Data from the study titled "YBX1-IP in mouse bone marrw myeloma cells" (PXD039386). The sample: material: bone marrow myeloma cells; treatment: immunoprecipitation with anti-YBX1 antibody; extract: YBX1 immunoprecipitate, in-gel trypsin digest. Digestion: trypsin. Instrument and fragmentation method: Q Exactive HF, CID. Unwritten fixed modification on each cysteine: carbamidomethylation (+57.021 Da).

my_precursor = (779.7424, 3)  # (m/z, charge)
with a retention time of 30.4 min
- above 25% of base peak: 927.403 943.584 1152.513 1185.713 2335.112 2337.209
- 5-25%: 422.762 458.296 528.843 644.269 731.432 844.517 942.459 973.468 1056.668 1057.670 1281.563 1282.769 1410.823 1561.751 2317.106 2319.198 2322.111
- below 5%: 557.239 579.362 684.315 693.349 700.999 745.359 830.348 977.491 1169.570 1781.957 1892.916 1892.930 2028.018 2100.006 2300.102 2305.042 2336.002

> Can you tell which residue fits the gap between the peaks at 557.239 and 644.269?
Subtraction gives 87.030, which matches the residue mass of serine (S) (87.032).

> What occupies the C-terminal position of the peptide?
K (lysine).

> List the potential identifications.
HLRPGGILVLEPQPWSSYCK
Probability: 99%

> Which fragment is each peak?
y4: 557.239
y5: 644.269
y6: 830.348
y7: 927.403
y9: 1152.513
y10: 1281.563
b7: 731.432
b8: 844.517
b8(2+): 422.762
b9: 943.584
b10: 1056.668
b10(2+): 528.843
b11: 1185.713
b12: 1282.769
b13: 1410.823
precursor: 2337.209